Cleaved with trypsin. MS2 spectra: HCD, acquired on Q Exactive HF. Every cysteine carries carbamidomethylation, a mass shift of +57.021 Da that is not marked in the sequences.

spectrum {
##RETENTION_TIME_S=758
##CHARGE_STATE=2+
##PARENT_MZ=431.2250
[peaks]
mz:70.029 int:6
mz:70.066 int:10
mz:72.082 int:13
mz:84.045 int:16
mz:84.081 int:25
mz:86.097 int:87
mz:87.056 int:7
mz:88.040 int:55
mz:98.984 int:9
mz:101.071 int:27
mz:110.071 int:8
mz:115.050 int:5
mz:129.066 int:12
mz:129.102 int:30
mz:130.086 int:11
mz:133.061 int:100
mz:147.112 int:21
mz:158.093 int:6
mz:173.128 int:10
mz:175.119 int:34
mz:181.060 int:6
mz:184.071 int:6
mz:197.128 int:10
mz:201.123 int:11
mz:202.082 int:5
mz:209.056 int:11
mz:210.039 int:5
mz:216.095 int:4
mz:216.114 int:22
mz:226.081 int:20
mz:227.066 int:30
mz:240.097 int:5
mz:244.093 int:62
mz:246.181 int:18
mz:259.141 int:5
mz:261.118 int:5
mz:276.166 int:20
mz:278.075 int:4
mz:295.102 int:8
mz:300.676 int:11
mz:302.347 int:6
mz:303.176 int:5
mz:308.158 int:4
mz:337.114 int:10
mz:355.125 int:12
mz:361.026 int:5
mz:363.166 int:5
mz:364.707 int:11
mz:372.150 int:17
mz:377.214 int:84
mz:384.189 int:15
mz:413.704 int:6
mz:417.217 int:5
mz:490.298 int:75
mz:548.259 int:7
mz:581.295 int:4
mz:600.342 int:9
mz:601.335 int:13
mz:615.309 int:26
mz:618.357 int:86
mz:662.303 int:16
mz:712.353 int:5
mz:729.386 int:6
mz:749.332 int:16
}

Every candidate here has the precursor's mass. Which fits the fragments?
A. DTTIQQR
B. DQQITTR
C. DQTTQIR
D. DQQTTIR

Chosen: B (DQQITTR).

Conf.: 0.99
Peaks accounted for:
m/z 84.045: imm(Q-NH3)
m/z 86.097: imm(L/I)
m/z 88.040: a1
m/z 101.071: imm(Q)
m/z 158.093: y1-NH3
m/z 175.119: y1
m/z 216.095: a2
m/z 226.081: b2-H2O
m/z 227.066: b2-NH3
m/z 244.093: b2
m/z 259.141: y2-NH3
m/z 276.166: y2
m/z 300.676: y5-H2O++
m/z 355.125: b3-NH3
m/z 364.707: y6-H2O++
m/z 372.150: b3
m/z 377.214: y3
m/z 490.298: y4
m/z 600.342: y5-H2O
m/z 601.335: y5-NH3
m/z 618.357: y5
m/z 729.386: y6-NH3
Probable co-eluting peptide: LSNMNQR/2 at m/z 431.71, with b2 201.123, y2 303.176, y3 417.217, y4 548.259, y5 662.303, y6 749.332